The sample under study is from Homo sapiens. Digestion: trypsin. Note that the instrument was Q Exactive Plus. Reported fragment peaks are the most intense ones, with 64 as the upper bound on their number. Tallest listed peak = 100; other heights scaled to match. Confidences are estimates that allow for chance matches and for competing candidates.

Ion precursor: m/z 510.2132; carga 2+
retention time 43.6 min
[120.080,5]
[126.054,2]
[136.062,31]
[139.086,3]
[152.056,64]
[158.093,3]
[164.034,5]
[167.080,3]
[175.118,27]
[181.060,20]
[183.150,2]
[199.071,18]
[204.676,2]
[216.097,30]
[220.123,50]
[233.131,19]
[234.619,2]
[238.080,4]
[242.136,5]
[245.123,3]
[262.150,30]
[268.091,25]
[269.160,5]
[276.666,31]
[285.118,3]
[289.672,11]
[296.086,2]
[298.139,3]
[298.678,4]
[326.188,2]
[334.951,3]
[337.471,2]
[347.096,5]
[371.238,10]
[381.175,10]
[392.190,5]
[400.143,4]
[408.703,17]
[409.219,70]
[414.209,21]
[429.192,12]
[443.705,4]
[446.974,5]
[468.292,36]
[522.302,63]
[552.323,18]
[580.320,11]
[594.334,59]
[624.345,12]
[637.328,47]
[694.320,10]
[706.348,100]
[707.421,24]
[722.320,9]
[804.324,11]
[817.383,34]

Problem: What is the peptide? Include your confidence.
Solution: SQS[Phospho]DIFSR - very strong

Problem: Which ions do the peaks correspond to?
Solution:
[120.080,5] imm. F
[126.054,2] unknown
[136.062,31] unknown
[139.086,3] unknown
[152.056,64] unknown
[158.093,3] y1-NH3
[164.034,5] unknown
[167.080,3] unknown
[175.118,27] y1
[181.060,20] unknown
[183.150,2] unknown
[199.071,18] b2-NH3
[204.676,2] unknown
[216.097,30] b2
[220.123,50] unknown
[233.131,19] unknown
[234.619,2] unknown
[238.080,4] unknown
[242.136,5] unknown
[245.123,3] y2-NH3
[262.150,30] y2
[268.091,25] unknown
[269.160,5] unknown
[276.666,31] unknown
[285.118,3] b3-H3PO4
[289.672,11] unknown
[296.086,2] unknown
[298.139,3] unknown
[298.678,4] unknown
[326.188,2] unknown
[334.951,3] unknown
[337.471,2] unknown
[347.096,5] unknown
[371.238,10] unknown
[381.175,10] unknown
[392.190,5] y3-NH3
[400.143,4] b4-H3PO4
[408.703,17] unknown
[409.219,70] y3
[414.209,21] unknown
[429.192,12] unknown
[443.705,4] unknown
[446.974,5] unknown
[468.292,36] unknown
[522.302,63] y4
[552.323,18] unknown
[580.320,11] unknown
[594.334,59] unknown
[624.345,12] unknown
[637.328,47] y5
[694.320,10] unknown
[706.348,100] y6-H3PO4
[707.421,24] unknown
[722.320,9] unknown
[804.324,11] y6
[817.383,34] unknown

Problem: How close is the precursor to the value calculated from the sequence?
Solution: Since the calculated m/z is 510.2133, the error works out to -0.2 ppm.

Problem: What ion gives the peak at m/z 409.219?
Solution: The identity of the m/z 409.219 peak is y3: the last 3 residues (FSR), charge 1+.

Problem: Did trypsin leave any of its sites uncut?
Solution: No missed sites.